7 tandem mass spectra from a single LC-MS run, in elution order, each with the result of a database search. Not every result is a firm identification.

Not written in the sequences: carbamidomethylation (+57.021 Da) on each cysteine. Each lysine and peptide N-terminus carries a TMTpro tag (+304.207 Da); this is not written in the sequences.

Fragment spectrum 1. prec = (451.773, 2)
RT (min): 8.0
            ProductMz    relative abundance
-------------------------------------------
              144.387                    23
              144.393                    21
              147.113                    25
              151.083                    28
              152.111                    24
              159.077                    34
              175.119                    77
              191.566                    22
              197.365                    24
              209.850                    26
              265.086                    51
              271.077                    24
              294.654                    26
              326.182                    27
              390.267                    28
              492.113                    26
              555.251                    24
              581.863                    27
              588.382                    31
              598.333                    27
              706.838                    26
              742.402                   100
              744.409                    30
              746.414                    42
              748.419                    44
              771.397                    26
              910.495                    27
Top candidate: no confident match
Neutral mass: 901.531 Da

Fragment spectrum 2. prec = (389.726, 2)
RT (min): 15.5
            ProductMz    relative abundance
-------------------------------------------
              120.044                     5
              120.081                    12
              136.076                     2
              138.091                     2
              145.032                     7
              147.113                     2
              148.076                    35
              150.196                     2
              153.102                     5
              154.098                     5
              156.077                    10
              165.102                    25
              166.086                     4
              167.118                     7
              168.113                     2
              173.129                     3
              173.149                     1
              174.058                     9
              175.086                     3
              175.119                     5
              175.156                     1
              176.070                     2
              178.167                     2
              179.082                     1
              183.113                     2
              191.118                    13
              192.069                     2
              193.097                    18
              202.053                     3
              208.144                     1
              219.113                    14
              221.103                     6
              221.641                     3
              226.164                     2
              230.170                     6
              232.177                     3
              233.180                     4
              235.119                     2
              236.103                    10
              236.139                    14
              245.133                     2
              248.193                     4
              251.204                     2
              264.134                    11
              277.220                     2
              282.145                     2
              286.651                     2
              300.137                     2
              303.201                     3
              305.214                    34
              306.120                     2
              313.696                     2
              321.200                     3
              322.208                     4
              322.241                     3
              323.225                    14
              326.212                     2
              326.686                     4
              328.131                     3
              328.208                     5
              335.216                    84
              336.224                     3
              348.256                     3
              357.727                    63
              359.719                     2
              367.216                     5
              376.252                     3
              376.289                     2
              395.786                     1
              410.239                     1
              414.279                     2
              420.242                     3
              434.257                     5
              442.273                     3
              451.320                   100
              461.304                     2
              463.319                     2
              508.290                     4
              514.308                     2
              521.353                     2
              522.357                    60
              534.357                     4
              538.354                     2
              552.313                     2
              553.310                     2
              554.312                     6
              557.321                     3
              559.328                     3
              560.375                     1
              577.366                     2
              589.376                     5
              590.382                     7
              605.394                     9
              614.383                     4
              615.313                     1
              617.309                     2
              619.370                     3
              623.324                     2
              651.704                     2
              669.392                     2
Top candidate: no peptide assigned
Neutral mass: 777.437 Da

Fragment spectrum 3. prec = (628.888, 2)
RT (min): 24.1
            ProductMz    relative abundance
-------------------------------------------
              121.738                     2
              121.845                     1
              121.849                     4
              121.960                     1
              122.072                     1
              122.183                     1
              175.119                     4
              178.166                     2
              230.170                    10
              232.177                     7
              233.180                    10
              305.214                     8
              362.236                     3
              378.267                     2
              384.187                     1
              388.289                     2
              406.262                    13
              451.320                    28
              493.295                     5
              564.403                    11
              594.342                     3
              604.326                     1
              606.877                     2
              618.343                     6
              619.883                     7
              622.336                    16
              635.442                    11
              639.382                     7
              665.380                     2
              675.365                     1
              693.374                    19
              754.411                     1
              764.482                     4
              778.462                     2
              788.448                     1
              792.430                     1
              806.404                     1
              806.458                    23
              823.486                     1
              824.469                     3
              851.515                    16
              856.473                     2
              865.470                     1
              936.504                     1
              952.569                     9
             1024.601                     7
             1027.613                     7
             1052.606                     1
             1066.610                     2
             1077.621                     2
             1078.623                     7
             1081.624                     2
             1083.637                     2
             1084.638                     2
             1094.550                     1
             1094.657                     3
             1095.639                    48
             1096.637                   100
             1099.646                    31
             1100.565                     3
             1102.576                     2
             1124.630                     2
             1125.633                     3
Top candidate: unassigned
Neutral mass: 1255.761 Da

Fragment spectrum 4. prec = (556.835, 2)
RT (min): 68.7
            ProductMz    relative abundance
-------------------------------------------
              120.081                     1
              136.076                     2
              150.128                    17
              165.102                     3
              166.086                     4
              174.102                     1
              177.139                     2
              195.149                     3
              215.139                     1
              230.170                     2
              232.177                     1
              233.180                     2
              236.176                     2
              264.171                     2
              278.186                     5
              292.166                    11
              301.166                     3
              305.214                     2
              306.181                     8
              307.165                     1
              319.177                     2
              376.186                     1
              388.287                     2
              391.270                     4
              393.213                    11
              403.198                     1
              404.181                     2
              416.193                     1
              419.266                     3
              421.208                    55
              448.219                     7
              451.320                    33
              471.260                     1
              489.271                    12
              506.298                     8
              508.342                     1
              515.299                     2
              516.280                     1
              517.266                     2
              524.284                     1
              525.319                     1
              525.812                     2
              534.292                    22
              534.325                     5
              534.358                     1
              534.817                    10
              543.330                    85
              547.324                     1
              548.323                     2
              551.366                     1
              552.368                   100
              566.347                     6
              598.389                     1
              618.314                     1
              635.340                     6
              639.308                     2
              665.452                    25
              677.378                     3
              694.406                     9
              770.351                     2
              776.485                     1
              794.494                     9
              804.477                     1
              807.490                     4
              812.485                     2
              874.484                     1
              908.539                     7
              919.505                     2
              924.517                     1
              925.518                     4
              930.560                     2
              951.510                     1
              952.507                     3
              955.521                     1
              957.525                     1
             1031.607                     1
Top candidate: unassigned
Neutral mass: 1111.655 Da

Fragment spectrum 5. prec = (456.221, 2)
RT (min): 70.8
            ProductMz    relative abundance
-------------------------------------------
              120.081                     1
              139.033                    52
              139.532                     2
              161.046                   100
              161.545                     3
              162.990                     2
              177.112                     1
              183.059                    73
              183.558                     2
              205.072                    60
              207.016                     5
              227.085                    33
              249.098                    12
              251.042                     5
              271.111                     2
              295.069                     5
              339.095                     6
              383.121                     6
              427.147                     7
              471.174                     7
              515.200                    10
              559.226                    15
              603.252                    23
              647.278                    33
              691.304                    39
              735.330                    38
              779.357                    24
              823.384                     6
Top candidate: unassigned
Neutral mass: 910.427 Da

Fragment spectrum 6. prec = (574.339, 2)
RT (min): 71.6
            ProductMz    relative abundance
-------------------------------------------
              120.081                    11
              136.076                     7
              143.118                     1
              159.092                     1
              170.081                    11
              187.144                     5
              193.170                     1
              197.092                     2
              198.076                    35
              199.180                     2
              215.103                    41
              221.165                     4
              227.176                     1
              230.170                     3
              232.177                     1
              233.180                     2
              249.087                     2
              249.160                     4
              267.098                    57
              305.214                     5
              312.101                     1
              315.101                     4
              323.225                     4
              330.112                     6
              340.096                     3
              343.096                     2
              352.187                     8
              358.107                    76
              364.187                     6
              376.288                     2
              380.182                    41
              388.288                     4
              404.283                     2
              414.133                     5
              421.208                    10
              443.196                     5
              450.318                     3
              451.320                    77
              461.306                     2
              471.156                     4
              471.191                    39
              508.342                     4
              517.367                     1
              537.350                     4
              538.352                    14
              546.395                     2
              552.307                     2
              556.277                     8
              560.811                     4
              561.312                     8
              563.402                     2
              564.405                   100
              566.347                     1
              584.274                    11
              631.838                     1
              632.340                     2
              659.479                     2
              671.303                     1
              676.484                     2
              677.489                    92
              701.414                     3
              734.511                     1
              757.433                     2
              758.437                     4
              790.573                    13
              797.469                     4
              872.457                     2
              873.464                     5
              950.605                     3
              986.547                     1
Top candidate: no peptide assigned
Neutral mass: 1146.663 Da

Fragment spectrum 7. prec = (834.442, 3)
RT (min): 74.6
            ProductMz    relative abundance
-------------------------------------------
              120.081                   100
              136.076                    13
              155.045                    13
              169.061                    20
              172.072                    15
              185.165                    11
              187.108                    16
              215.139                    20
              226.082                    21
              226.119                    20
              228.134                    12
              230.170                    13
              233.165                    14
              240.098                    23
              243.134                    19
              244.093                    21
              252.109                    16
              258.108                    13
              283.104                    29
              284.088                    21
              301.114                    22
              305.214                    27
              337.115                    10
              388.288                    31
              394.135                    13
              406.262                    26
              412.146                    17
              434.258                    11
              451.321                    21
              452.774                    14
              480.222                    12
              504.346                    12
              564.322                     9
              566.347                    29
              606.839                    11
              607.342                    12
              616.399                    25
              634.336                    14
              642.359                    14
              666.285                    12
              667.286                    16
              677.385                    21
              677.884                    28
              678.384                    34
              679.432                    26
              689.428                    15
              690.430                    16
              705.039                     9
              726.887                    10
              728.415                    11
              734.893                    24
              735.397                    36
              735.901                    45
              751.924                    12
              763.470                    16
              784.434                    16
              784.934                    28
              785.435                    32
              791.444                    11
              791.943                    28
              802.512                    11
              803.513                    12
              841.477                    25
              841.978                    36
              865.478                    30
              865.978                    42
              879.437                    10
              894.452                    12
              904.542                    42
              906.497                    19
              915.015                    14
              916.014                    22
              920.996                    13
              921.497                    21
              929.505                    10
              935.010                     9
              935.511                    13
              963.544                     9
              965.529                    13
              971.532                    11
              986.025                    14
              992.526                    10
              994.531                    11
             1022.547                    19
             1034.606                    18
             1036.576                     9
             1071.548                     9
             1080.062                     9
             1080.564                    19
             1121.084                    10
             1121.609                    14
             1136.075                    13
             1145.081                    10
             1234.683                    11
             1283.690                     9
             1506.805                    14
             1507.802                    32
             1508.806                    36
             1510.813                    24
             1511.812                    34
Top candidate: TPLFSDGVEMDTPQLDK
Estimated probability: 0.95
Monoisotopic mass: 2500.3016 Da; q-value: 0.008; Neutral mass: 2500.304 Da
Peak assignments: 120.08 (imm. F) | 305.21 (intact tag) | 406.26 (b1) | 451.32 (y1) | 452.77 (y5(2+)) | 566.35 (y2) | 616.40 (b3) | 679.43 (y3) | 763.47 (b4) | 904.54 (y5) | 965.53 (b6) | 1022.55 (b7) | 1121.61 (b8)

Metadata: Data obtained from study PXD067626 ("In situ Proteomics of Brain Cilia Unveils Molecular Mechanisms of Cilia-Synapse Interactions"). Sample source (organism): Mus musculus. Experimental condition: extract: streptavidin-enriched biotinylated proteins; fraction: fraction 5. enzyme=trypsin. Fragmentation: HCD.